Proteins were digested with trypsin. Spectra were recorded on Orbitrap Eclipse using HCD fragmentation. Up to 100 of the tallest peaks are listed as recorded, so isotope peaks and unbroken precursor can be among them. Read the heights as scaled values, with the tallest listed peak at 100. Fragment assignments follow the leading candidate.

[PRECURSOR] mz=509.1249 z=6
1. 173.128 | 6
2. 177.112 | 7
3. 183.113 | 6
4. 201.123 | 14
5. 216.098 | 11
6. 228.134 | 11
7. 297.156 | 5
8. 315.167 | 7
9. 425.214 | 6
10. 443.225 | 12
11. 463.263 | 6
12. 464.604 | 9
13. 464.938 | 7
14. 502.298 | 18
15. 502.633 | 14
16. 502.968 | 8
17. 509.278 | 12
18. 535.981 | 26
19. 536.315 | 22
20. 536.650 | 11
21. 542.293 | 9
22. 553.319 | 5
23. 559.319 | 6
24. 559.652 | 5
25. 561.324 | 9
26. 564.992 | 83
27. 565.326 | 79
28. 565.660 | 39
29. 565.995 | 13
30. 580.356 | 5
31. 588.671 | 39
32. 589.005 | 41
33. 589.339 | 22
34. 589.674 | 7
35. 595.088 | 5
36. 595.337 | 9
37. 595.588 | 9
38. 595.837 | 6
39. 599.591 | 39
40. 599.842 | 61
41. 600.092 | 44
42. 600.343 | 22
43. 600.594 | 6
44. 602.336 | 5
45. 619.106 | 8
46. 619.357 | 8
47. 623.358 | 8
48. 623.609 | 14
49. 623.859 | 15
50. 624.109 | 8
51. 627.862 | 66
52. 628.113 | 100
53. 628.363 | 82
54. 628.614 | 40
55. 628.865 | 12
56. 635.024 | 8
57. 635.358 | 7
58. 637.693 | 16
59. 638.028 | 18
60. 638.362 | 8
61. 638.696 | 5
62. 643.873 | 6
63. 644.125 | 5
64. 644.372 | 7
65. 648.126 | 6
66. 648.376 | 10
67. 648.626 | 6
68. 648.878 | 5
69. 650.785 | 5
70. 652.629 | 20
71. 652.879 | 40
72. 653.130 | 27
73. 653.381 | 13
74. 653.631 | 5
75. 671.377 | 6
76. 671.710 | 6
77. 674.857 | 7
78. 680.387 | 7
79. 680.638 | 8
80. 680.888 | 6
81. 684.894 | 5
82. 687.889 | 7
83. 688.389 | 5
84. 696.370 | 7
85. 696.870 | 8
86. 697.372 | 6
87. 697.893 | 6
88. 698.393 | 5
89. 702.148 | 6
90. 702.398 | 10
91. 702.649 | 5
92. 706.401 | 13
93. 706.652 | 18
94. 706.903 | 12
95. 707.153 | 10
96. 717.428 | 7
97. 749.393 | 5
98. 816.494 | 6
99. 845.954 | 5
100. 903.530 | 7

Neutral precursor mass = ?
Multiplying (m/z − 1.00728) by 6 gives a neutral mass of 3048.706 Da.

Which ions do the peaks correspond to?
- 564.99: y15+++
- 565.33: y15+++ isotope
- 589.01: y16+++ isotope
- 565.66: y15+++ 2nd isotope
- 588.67: y16+++
- 535.98: y14+++
- 536.32: y14+++ isotope
- 589.34: y16+++ 2nd isotope
- 502.30: y13+++
- 638.03: y17+++ isotope
- 637.69: y17+++
- 502.63: y13+++ isotope
- 566.00: y15+++ 3rd isotope
- 443.23: b5
- 228.13: b3
- 536.65: y14+++ 2nd isotope
- 464.60: y12+++
- 542.29: b6
- 561.32: b11-H2O++
- 638.36: y17+++ 2nd isotope
- 502.97: y13+++ 2nd isotope
- 589.67: y16+++ 3rd isotope
- 464.94: y12+++ isotope
- 687.89: y12-NH3++
- 644.37: y11-NH3++
- 315.17: b4
- 425.21: b5-H2O
- 671.71: y18+++ isotope
- 671.38: y18+++
- 463.26: b9++
- 297.16: b4-H2O
- 688.39: y12-NH3++ isotope
- 638.70: y17+++ 3rd isotope

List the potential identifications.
{"AGVSQVLNRLTFASTLSHLRRVNSPIGR": "99%"}

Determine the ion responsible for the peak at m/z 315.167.
It is b4 at m/z 315.167: the first 4 residues (AGVS), charge 1+.

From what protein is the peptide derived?
DNA-directed RNA polymerase II subunit RPB2 (Polr2B, P08266), residues 465 to 492.